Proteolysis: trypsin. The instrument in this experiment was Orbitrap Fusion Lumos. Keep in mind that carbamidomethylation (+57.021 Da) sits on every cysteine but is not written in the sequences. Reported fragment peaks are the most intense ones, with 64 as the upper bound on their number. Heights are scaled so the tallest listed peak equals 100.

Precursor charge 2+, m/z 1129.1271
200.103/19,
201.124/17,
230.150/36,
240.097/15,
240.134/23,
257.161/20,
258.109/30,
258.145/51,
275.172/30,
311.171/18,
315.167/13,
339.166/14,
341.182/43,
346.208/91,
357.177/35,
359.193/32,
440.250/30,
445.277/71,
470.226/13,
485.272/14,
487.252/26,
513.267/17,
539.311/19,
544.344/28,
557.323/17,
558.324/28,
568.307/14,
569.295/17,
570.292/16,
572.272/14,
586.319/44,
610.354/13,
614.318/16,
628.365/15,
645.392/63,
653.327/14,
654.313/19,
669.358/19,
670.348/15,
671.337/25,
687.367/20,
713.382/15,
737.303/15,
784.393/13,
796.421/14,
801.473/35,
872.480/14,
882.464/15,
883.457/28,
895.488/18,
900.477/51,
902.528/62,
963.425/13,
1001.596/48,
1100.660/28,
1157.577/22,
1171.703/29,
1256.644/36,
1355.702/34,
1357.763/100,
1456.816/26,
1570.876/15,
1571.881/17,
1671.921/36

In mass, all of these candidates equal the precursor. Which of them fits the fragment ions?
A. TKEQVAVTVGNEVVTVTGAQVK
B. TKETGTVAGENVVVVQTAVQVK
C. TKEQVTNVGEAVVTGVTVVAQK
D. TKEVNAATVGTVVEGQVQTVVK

Which one? C, TKEQVTNVGEAVVTGVTVVAQK.

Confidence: 0.99
Peak identities: 275.172 is y2 | 346.208 is y3 | 445.277 is y4 | 544.344 is y5 | 645.392 is y6 | 801.473 is y8 | 902.528 is y9 | 1001.596 is y10 | 1100.660 is y11 | 1171.703 is y12 | 1357.763 is y14 | 1570.876 is y16 | 1671.921 is y17 | 230.150 is b2 | 359.193 is b3 | 487.252 is b4 | 586.319 is b5 | 687.367 is b6 | 900.477 is b8 | 1157.577 is b11 | 1256.644 is b12 | 1355.702 is b13 | 257.161 is y2-H2O | 258.145 is y2-NH3 | 628.365 is y6-NH3 | 341.182 is b3-H2O | 470.226 is b4-NH3 | 568.307 is b5-H2O | 569.295 is b5-NH3 | 669.358 is b6-H2O | 882.464 is b8-H2O | 883.457 is b8-NH3 | 570.292 is b11-H2O(2+) | 558.324 is a5 | 872.480 is a8 | 200.103 is internal AQ | 201.124 is internal VT | 240.097 is internal EQ-H2O | 258.109 is internal EQ | 315.167 is internal VTN | 339.166 is internal EQV-H2O | 357.177 is internal EQV | 485.272 is internal KEQV | 1571.881 is y16+i